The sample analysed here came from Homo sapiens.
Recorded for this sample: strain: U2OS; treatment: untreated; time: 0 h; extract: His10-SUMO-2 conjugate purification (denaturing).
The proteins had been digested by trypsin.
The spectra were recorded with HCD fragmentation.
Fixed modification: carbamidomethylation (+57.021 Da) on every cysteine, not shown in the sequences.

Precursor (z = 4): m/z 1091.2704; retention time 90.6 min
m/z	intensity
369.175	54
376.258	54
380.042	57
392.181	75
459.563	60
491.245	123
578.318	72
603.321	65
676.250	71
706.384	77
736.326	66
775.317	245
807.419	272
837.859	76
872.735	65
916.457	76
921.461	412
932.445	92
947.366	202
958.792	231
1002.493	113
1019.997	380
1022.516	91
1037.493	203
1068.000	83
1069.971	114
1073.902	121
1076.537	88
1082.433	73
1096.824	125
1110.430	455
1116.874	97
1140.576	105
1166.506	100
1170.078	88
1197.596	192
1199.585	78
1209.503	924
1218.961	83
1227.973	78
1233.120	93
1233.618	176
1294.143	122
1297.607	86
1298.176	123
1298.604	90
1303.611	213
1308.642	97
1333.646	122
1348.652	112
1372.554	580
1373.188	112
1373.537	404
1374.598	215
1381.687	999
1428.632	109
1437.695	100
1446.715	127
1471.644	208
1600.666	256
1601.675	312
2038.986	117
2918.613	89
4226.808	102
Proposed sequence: [Carbamyl]-NSMYHVGDYVYVEPAEANLQPHIVCIERLWEDSAGEK (probable, 90%)
Bonds covered: 13 of 36
Residues whose order the peaks leave open: N1-H5, G7-D8, P14-E16, L19-Q20, P21-D32, S33-K37
Peak identities: int PAEA 369.175, int YVE 392.181, y(5) 491.245, b(5) 676.250, b(12)^2+ 736.326, b(6) 775.317, y(24)^3+ 921.461, b(8) 947.366, y(17)^2+ 1019.997, a(9) 1082.433, b(9) 1110.430, y(19)^2+ 1140.576, y(20)^2+ 1197.596, b(10) 1209.503, y(21)^2+ 1233.120, y(21)^2+ M+1 1233.618, b(11) 1372.554, y(24)-17^2+ 1373.188, y(24)^2+ 1381.687, y(25)-17^2+ 1437.695, b(12) 1471.644, b(13) 1600.666, b(13) M+1 1601.675, y(17) 2038.986